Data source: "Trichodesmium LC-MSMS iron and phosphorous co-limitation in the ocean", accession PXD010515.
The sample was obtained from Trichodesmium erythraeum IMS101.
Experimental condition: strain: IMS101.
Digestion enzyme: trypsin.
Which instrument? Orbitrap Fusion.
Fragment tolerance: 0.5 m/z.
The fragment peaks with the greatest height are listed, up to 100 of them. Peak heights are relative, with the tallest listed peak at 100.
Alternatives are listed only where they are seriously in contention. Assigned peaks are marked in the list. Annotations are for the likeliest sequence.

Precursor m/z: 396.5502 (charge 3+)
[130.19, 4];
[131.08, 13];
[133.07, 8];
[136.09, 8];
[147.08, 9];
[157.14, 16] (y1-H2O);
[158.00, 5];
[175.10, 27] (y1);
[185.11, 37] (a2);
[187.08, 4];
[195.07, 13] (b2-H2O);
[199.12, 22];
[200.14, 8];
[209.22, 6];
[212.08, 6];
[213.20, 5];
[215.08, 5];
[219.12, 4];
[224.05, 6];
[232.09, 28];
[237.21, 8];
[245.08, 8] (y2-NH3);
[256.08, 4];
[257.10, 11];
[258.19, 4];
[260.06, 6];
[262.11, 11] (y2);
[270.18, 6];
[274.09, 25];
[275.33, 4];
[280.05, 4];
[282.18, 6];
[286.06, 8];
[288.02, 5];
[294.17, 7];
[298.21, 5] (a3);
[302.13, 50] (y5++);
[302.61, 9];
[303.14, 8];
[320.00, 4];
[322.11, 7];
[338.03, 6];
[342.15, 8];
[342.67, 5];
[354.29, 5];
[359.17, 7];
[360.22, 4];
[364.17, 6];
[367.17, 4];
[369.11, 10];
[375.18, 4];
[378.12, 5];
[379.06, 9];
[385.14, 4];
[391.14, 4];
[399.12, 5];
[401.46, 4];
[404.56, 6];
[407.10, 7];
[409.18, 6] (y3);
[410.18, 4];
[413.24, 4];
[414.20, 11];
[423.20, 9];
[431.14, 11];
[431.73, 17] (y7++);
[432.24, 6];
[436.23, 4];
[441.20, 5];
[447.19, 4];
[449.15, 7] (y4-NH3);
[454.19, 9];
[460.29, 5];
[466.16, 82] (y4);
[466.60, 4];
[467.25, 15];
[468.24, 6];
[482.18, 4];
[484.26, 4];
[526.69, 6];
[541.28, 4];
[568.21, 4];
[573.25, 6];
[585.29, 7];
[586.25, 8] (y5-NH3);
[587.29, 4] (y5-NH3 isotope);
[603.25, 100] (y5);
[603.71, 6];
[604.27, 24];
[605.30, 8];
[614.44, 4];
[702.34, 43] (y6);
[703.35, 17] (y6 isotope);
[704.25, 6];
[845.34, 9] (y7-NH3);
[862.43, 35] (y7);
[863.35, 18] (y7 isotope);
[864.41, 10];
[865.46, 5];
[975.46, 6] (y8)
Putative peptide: VLIC[+57.0215]VHGFSR (99%)
Mass error: +0.6 ppm
Organism: Trichodesmium erythraeum
Measured neutral mass: 1186.629 Da